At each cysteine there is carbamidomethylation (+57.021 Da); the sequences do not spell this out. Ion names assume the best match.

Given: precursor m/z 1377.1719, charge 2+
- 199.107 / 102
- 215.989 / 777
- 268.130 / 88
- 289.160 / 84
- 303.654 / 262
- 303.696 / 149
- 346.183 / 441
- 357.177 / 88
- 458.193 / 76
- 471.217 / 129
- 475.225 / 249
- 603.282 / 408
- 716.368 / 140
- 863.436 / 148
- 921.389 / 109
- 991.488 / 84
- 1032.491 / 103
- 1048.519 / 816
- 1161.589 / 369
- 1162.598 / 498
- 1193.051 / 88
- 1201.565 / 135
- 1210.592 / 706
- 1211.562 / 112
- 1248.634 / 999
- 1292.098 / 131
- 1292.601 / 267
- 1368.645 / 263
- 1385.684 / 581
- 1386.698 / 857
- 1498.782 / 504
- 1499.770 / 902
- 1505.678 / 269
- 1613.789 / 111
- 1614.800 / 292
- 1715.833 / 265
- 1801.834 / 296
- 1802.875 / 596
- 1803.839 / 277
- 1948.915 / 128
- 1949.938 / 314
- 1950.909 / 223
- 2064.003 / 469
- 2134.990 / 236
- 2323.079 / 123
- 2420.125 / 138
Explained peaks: nothing assigned
Likeliest peptide: no peptide assigned

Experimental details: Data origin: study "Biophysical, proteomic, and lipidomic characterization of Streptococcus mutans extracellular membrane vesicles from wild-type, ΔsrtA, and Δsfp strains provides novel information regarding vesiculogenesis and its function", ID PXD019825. The sample under study is from Streptococcus mutans serotype C. Protease: trypsin. Source instrument: Q Exactive HF.